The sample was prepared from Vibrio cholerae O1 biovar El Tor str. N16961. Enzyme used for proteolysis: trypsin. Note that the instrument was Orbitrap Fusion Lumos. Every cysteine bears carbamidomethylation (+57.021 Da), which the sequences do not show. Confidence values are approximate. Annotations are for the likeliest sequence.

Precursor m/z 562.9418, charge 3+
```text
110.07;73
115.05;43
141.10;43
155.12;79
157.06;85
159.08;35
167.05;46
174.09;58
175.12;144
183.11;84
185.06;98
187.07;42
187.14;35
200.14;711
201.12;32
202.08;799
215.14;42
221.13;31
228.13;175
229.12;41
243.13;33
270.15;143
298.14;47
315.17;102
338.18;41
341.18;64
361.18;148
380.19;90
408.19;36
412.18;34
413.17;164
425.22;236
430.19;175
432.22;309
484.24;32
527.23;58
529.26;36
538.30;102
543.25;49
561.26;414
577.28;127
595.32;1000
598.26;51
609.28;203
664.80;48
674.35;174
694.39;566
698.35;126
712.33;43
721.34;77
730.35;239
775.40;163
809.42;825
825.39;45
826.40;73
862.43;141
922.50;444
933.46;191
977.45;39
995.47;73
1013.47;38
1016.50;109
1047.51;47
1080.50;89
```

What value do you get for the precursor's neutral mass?
1685.804 Da [(m/z − 1.00728) × 3].

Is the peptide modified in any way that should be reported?
Yes, record oxidation on M6.

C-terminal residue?
R, that is, arginine.

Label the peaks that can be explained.
175.12 -> y1, 361.18 -> y3, 432.22 -> y4, 561.26 -> y5, 674.35 -> y6, 775.40 -> y7, 862.43 -> y8, 933.46 -> y9, 1080.50 -> y10, 609.28 -> y11²⁺, 730.35 -> y13²⁺, 228.13 -> b2, 825.39 -> b7, 1013.47 -> b9, 543.25 -> y5-H2O, 1016.50 -> y10-CH4SO, 577.28 -> y11-CH4SO²⁺, 664.80 -> y12-H2O²⁺, 698.35 -> y13-CH4SO²⁺, 721.34 -> y13-H2O²⁺, 995.47 -> b9-H2O, 200.14 -> a2, 380.19 -> internal-LEH, 527.23 -> internal-LEHM(ox), 110.07 -> immonium H

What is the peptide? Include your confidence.
NILEHM(ox)ASTLEAGER, secure, 99%
Another precursor seems to contribute: SNLDVGISYR (2+), giving 202.08 -> b2, 315.17 -> b3, 338.18 -> y2, 425.22 -> y3, 430.19 -> b4, 529.26 -> b5, 538.30 -> y4, 595.32 -> y5, 694.39 -> y6, 809.42 -> y7, 922.50 -> y8